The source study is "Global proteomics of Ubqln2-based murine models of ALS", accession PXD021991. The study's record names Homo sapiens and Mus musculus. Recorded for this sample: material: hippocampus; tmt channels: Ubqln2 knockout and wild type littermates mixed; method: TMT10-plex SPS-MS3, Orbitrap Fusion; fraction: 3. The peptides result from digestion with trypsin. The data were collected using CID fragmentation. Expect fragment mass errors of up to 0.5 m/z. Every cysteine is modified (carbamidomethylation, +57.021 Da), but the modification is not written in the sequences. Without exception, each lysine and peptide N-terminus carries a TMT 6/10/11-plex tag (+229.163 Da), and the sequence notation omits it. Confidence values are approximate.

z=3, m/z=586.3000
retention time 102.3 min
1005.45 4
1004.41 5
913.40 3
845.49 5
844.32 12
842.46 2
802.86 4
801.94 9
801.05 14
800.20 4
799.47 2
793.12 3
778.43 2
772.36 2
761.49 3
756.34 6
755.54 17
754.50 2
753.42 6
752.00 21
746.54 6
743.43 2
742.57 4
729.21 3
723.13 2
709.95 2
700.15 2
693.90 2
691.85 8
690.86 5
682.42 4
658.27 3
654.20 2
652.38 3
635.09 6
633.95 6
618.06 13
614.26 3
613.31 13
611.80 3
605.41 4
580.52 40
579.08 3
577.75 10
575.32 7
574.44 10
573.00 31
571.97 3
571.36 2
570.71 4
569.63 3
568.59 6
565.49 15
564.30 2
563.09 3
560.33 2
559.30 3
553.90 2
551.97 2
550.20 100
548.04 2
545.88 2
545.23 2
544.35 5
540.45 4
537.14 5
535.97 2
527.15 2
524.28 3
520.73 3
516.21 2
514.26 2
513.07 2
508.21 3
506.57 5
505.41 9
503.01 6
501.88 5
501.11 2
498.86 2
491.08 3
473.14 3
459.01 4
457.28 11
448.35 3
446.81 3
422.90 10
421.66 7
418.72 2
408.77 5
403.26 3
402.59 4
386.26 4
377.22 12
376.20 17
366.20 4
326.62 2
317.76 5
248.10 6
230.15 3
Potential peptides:
1. FCPPLCTM[Oxidation]EK (confidence 99%)
Modifications: oxidation on M8 | Theoretical neutral mass: 1755.8764 Da | Mass error: +1.0 ppm | Bonds covered: 6 of 9 | Stretches of unproven order: F1-C2, P3-L5
Assigned peaks: 376.20 y1, 505.41 y2, 652.38 y3, 753.42 y4, 913.40 y5, 457.28 y5^2, 537.14 b2, 844.32 b5, 422.90 b5^2, 1004.41 b6, 618.06 b8-H2O^2, 580.52 p-H2O^3, 754.50 y4+i, 845.49 b5+i